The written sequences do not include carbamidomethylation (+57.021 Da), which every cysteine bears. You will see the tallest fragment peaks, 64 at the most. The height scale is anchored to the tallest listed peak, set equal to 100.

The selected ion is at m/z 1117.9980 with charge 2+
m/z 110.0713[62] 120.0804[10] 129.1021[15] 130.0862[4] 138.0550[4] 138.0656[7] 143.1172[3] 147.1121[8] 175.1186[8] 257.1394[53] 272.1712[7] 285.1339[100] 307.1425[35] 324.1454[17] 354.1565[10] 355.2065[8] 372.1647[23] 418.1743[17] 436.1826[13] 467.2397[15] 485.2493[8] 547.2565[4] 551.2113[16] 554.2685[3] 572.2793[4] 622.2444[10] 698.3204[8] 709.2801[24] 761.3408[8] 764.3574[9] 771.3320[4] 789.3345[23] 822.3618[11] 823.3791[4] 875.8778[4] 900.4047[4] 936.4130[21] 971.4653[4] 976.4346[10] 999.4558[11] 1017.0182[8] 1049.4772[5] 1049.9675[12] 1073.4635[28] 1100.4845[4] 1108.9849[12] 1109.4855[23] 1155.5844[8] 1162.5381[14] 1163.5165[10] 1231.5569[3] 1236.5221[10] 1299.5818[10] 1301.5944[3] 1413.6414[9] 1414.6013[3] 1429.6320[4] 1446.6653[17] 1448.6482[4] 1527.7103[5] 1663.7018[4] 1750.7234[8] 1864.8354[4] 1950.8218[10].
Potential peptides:
* HFSISGCPLYHNLSADECK (0.99)
Calculated mass: 2233.9885 Da; Backbone bonds with an ion: 16 of 18; Precursor neutral mass: 2233.981 Da; Order not shown by the fragments: G6-C7, P8-L9
Ions assigned: imm. H = 110.0713, imm. F = 120.0804, y1-H2O = 129.1021, y1-NH3 = 130.0862, y1 = 147.1121, a2 = 257.1394, b2 = 285.1339, y2 = 307.1425, b3-H2O = 354.1565, b3 = 372.1647, y3-H2O = 418.1743, y3 = 436.1826, b4-H2O = 467.2397, b4 = 485.2493, y4 = 551.2113, b5-H2O = 554.2685, b5 = 572.2793, y5 = 622.2444, b12-H2O^2+ = 698.3204, y6 = 709.2801, a7 = 761.3408, b7-H2O = 771.3320, b7 = 789.3345, y7 = 822.3618, y15^2+ = 875.8778, b16^2+ = 900.4047, y8 = 936.4130, b9 = 999.4558, y18^2+ = 1049.4772, y9 = 1073.4635, precursor-H2O^2+ = 1108.9849, precursor-NH3^2+ = 1109.4855, b10 = 1162.5381, y10 = 1236.5221, b11 = 1299.5818, b12 = 1413.6414, y12-NH3 = 1429.6320, y12 = 1446.6653, y14 = 1663.7018, y15 = 1750.7234

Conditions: Organism: Homo sapiens. Experimental condition: run type: fraction series; strain: MHCC97H; material: cells; health: hepatocellular carcinoma; method: Q Exactive, data-dependent LC-MS/MS. Fragmentation = HCD.